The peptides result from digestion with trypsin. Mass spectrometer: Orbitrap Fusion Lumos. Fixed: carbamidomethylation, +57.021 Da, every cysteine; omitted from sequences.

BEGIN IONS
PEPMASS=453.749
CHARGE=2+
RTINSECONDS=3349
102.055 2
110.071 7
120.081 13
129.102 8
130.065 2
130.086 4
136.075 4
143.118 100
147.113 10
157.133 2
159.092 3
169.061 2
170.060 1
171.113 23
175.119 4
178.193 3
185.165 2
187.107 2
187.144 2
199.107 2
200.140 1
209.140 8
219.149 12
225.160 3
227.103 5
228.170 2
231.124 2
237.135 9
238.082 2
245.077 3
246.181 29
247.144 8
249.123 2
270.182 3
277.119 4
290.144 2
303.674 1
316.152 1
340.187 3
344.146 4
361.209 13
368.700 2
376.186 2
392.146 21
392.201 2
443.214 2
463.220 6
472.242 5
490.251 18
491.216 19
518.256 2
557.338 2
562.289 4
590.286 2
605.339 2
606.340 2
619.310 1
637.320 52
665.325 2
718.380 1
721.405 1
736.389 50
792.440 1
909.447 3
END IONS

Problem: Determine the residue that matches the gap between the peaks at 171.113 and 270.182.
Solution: The separation is 99.069, consistent with valine (V) at residue mass 99.068.

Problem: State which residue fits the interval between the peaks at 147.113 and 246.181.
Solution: Taking the difference yields 99.068, in agreement with valine (V), residue mass 99.068.

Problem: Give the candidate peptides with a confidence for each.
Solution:
1. GIVFEDVK, 0.99

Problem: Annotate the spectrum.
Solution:
| m/z | ion |
|---|---|
| 102.06 | Imm-E |
| 120.08 | Imm-F |
| 129.10 | y1-18 |
| 130.09 | y1-17 |
| 143.12 | a2 |
| 147.11 | y1 |
| 171.11 | b2 |
| 219.15 | internal-VF-28 |
| 228.17 | y2-18 |
| 245.08 | internal-ED |
| 246.18 | y2 |
| 247.14 | internal-VF |
| 249.12 | internal-FE-28 |
| 270.18 | b3 |
| 277.12 | internal-FE |
| 344.15 | internal-EDV |
| 361.21 | y3 |
| 368.70 | y6^2+ |
| 376.19 | internal-VFE |
| 392.15 | internal-FED |
| 472.24 | y4-18 |
| 490.25 | y4 |
| 491.22 | internal-VFED |
| 619.31 | y5-18 |
| 637.32 | y5 |
| 718.38 | y6-18 |
| 736.39 | y6 |

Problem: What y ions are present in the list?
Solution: y1, y2, y3, y4, y5 and y6.

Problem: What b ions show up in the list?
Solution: b2 and b3.

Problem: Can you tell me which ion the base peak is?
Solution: The m/z 143.118 peak is a2, meaning the first 2 residues (GI), charge 1+, minus CO.